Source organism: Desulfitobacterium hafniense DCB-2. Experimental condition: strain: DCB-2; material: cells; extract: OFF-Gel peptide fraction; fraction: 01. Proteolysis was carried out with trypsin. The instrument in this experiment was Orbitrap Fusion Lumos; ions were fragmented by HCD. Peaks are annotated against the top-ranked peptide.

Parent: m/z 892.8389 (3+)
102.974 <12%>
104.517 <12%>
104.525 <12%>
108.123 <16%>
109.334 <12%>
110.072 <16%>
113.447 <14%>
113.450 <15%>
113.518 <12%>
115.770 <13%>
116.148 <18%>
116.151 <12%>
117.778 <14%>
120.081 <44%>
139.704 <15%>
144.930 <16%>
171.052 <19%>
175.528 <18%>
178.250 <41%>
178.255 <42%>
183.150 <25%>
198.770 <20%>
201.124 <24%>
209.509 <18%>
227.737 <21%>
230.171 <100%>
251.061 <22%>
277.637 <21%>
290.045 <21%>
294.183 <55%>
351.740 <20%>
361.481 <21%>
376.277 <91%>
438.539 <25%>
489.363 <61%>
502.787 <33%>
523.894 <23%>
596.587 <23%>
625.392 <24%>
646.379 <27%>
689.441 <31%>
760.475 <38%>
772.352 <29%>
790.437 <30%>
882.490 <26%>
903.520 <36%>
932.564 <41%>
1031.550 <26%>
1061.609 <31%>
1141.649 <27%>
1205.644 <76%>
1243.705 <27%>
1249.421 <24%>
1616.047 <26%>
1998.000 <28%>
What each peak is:
230.171: whole tag
376.277: y1
1205.644: b10
489.363: y2
932.564: y7
760.475: y5
903.520: b7
1061.609: y8
689.441: y4
790.437: b6
1243.705: y10-H2O
646.379: b4
1141.649: b10-CH4SO
Hits:
- [TMT6plex]-VM[Oxidation]AVGSLTSNPITVETAAEALK[TMT6plex] - high, 90%
Precursor error: +4.8 ppm; Explained intensity: 40%; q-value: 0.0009; Protein: Chromosomal replication initiator protein DnaA (dnaA, B8FXW6); Residues: 323-344; Taxon: Desulfitobacterium hafniense